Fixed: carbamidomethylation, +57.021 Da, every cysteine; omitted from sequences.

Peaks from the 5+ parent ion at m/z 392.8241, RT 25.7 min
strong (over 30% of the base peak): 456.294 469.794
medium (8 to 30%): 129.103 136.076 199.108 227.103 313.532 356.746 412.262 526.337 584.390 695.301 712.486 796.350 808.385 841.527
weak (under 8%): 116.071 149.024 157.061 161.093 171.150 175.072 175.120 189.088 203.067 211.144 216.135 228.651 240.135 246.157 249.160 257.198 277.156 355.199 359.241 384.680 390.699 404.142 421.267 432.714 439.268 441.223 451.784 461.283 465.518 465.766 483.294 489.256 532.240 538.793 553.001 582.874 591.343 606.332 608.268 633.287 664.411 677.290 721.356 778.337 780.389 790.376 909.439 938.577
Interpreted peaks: 175.12 (y1 +R), 246.16 (y2 +A), 359.24 (y3 +L), 456.29 (y4 +P), 228.65 (y4 2+), 584.39 (y5 +K), 712.49 (y6 +K), 356.75 (y6 2+), 841.53 (y7 +E), 421.27 (y7 2+), 938.58 (y8 +P), 469.79 (y8 2+), 313.53 (y8 3+), 526.34 (y9 2+ +L), 582.87 (y10 2+ +L), 664.41 (y11 2+ +Y), 553.00 (y14 3+ +NSK), 591.34 (y15 3+ +D), 189.09 (b2 +TS), 633.29 (b6), 796.35 (b7 +Y), 909.44 (b8 +L), 439.27 (y4-NH3), 412.26 (y7-H2O 2+), 461.28 (y8-NH3 2+), 778.34 (b7-H2O), 161.09 (a2), 175.07 (internal-SD-CO), 199.11 (internal-PE-CO), 203.07 (internal-SD), 211.14 (internal-LP), 216.14 (internal-SK), 227.10 (internal-PE), 249.16 (internal-YL-CO), 257.20 (internal-KK), 277.16 (internal-YL), 355.20 (internal-PEK), 404.14 (internal-SDNS), 483.29 (internal-PEKK), 136.08 (imm Y)
First choice: TSDNSKYLLPEKKPLAR, firm, 99%
Modifications: none | Elemental formula: C87H146N24O27 | Calculated mass: 1959.0789 Da | Matched intensity: 76% | Species: Homo sapiens | Neutral mass: 1959.084 Da | Residues whose order the peaks leave open: T1-S2, N4-K6

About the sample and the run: Sample: Homo sapiens. The peptides come from proteins digested with trypsin. Ions fragmented via HCD.